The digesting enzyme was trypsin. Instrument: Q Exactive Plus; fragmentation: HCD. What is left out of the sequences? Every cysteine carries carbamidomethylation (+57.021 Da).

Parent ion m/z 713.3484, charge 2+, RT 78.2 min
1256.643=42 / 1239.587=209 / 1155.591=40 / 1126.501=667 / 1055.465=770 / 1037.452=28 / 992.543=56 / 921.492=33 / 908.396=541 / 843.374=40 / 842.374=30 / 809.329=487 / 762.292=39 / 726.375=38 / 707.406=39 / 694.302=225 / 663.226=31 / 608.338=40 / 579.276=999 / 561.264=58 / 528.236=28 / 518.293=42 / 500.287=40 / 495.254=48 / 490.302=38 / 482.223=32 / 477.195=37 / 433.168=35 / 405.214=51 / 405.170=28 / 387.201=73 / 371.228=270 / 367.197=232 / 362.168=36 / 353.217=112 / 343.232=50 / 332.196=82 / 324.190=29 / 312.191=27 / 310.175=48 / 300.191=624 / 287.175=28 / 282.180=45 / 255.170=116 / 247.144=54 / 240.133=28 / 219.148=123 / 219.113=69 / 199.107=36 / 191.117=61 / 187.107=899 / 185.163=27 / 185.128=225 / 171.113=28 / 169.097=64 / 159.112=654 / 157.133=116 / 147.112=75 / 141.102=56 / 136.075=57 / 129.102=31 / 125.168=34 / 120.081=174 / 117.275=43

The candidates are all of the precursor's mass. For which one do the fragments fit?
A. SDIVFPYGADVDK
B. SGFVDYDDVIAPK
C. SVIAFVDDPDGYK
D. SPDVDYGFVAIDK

Option C.

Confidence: 99%
Interpreted peaks:
mz,ion
579.276,y5+
187.107,b2+
1055.465,y9+
1126.501,y10+
159.112,a2+
300.191,b3+
908.396,y8+
809.329,y7+
371.228,b4+
367.197,y3+
185.128,int IA
694.302,y6+
1239.587,y11+
120.081,immonium F
219.148,int FV-CO
157.133,int IA-CO
353.217,b4-H2O+
332.196,int IAF
147.112,y1+
219.113,int AF
169.097,b2-H2O+
191.117,int AF-CO
561.264,y5-H2O+
136.075,immonium Y
247.144,int FV
343.232,a4+
310.175,y2+
282.180,b3-H2O+
518.293,b5+
500.287,b5-H2O+
490.302,a5+
477.195,int FVDD
362.168,int FVD
433.168,int PDGY
482.223,y4+
129.102,y1-H2O+
405.170,y7++
1037.452,y9-H2O+
528.236,y9++